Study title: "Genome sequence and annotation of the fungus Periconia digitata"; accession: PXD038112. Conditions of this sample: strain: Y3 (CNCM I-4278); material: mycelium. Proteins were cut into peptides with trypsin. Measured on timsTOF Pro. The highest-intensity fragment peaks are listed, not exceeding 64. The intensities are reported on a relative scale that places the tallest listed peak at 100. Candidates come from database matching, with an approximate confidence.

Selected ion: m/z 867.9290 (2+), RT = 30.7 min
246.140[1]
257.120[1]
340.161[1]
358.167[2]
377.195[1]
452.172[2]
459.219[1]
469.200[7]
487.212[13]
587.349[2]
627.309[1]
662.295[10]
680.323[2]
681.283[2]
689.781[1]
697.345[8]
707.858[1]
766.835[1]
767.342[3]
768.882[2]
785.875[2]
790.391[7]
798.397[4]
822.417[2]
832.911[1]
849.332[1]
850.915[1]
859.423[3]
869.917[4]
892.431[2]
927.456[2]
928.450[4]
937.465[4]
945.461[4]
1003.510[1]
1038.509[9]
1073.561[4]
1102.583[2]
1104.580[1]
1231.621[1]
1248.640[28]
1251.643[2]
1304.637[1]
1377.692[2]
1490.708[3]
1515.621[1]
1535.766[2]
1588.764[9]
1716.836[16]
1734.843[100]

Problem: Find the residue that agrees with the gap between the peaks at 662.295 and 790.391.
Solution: Observed difference: 128.096. Matching residue: lysine (K). Residue mass: 128.095.

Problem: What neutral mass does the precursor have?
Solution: 1733.843 Da, where the mass equals 2 times (m/z − 1.00728).

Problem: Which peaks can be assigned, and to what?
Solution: 246.14: y2 +VQ; 662.30: y6; 790.39: y7 +K; 937.47: y8 +F; 1038.51: y9 +T; 1248.64: y11 +PI; 1377.69: y12 +E; 1535.77: y14 +GT; 257.12: b3 +AQG; 358.17: b4 +T; 487.21: b5 +E; 697.35: b7 +PI; 798.40: b8 +T; 945.46: b9 +F; 1073.56: b10 +K; 1588.76: b15; 1231.62: y11-17; 340.16: b4-18; 469.20: b5-18; 680.32: b7-17; 927.46: b9-18; 928.45: b9-17; 785.88: b15-18^2+; 459.22: a5; 859.42: precursor-17^2+; 1734.84: precursor; 587.35: int(PITFK)

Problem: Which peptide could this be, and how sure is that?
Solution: AQGTEPITFKPGMMVQ
Confidence: high

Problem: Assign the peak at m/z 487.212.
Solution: It is b5 at m/z 487.212: the first 5 residues (AQGTE), charge 1+.

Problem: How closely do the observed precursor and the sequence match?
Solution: The calculated m/z equals 867.9313; accordingly, the error equals -2.7 ppm.

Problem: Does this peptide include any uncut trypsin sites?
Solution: Zero missed sites.

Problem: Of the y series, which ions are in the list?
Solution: y2, y6, y7, y8, y9, y11, y12 and y14.